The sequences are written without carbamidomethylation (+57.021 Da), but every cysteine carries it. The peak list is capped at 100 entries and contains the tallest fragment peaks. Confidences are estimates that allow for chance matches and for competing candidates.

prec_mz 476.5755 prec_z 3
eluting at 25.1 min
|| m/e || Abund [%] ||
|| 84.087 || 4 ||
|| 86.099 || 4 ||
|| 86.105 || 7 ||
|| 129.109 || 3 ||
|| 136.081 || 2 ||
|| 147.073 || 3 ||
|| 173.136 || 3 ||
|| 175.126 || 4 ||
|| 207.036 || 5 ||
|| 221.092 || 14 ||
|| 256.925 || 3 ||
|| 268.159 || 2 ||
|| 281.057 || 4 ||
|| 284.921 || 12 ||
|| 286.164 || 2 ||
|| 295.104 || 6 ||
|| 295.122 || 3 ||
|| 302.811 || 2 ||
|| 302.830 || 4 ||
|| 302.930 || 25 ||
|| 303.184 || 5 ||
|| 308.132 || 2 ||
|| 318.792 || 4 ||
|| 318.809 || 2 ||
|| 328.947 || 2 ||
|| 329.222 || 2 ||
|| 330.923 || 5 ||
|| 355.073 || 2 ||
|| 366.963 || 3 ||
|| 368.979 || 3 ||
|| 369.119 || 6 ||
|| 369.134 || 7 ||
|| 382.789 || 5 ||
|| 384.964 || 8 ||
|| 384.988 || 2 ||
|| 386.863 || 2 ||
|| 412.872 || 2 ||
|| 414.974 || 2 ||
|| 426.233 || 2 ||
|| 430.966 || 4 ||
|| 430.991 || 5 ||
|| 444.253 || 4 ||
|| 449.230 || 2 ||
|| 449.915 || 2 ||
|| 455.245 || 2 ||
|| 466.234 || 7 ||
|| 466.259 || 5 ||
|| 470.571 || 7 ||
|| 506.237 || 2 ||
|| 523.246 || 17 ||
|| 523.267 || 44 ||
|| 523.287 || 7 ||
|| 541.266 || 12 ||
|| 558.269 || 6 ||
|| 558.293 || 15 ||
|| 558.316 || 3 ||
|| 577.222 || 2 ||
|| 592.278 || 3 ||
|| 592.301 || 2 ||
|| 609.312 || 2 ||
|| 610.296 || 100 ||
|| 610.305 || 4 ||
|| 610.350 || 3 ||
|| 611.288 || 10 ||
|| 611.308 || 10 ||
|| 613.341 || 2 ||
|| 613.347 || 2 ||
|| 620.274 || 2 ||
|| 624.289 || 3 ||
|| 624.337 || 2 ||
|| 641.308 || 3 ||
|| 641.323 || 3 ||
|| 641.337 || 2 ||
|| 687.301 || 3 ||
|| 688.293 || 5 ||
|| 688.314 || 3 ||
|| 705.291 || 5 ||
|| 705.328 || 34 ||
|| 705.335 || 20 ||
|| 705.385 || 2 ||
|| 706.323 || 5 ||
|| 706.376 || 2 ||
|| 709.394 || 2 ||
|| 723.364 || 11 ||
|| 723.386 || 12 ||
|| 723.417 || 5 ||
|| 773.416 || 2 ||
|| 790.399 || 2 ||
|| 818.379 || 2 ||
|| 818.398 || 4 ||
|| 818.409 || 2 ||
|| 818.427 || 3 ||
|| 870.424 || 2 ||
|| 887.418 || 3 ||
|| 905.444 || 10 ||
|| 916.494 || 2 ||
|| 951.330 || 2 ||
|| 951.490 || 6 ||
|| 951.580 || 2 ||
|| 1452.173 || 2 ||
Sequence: KTVDNM[Oxidation]LSGYQR
Estimated confidence: firm
Calculated monoisotopic mass: 1426.6875 Da; Explained intensity: 51%; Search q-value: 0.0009
Peak labels: 86.099 immonium L/I | 175.126 y1 | 221.092 GY internal | 303.184 y2 | 308.132 SGY internal | 329.222 b3 | 426.233 b4-H2O | 444.253 b4 | 449.230 y3-NH3 | 455.245 precursor-CH4SO+++ | 466.234 y3 | 470.571 precursor-H2O+++ | 506.237 y4-NH3 | 523.267 y4 | 541.266 b5-NH3 | 558.293 b5 | 592.278 y5-H2O | 610.296 y5 | 641.308 y11-H2O++ | 641.337 b6-CH4SO | 687.301 b6-H2O | 688.293 b6-NH3 | 688.314 b6-H2O isotope | 705.328 b6 | 705.385 y6-H2O | 706.323 b6 isotope | 706.376 y6-NH3 | 723.386 y6 | 818.409 b7 | 870.424 y7 | 887.418 b8-H2O | 905.444 b8

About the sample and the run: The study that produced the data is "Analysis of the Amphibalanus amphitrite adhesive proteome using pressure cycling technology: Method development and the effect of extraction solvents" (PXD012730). The analysed material came from Amphibalanus amphitrite. Experimental condition: material: adhesive (gummy glue). Digestion of the proteins employed trypsin. Which instrument? TripleTOF 5600.